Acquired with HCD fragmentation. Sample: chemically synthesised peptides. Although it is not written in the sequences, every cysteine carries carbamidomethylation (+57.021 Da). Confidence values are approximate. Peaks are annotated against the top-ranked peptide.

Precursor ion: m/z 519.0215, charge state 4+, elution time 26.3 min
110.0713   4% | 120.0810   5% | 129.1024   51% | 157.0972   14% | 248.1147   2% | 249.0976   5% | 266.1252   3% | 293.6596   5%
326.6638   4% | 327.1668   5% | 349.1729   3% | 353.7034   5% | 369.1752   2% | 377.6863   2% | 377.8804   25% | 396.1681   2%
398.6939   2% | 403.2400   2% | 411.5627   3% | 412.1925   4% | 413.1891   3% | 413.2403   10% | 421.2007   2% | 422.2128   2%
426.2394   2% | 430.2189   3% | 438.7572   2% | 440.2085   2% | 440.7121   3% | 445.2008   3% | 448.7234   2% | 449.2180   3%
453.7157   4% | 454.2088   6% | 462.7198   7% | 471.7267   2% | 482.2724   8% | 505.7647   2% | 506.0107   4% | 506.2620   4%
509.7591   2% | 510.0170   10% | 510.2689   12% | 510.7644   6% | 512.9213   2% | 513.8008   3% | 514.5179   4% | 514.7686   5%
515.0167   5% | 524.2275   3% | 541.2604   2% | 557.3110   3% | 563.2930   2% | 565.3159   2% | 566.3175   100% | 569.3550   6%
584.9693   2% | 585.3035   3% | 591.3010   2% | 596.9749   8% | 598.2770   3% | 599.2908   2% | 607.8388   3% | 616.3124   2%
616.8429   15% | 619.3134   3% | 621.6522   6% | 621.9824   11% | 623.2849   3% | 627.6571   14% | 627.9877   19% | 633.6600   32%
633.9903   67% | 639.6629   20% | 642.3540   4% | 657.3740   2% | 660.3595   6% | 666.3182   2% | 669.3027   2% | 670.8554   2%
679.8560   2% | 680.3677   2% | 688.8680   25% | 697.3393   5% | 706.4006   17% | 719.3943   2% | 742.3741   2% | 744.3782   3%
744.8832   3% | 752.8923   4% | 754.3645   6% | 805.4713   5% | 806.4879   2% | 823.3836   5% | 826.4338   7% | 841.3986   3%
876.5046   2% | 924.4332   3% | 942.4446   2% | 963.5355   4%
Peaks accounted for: 413.24 y4; 706.40 y6 +HR; 353.70 y6(2+); 805.47 y7 +V; 403.24 y7(2+); 876.50 y8 +A; 438.76 y8(2+); 963.54 y9 +S; 482.27 y9(2+); 566.32 y11(2+) +PA; 377.88 y11(3+); 616.84 y12(2+) +T; 411.56 y12(3+); 660.36 y13(2+) +S; 688.87 y14(2+) +G; 752.89 y15(2+) +Q; 826.43 y16(2+) +F; 596.97 y17(3+) +H; 639.66 y18(3+) +Q; 157.10 b2 +GV; 422.21 b4 +QH; 697.34 b6 +FQ; 349.17 b6(2+); 754.36 b7 +G; 377.69 b7(2+); 841.40 b8 +S; 421.20 b8(2+); 942.44 b9 +T; 471.73 b9(2+); 599.29 b12(2+) +PAS; 557.31 y11-H2O(2+); 607.84 y12-H2O(2+); 679.86 y14-H2O(2+); 744.38 y15-NH3(2+); 369.18 b7-NH3(2+); 823.38 b8-H2O; 412.19 b8-H2O(2+); 924.43 b9-H2O; 462.72 b9-H2O(2+); 129.10 a2; 514.52 prec-H2O(4+); 514.77 prec-NH3(4+); 266.13 QH internal; 327.17 PASA internal; 563.29 PASAVH internal; 110.07 H immonium; 120.08 F immonium; 515.02 prec-NH3(4+) 13C; 744.88 y15-NH3(2+) 13C
Hits:
  GVQHFQGSTPASAVHRPPLS - 0.99
Modifications: none
Cleavages seen: 13 of 19
Precursor neutral mass: 2072.057 Da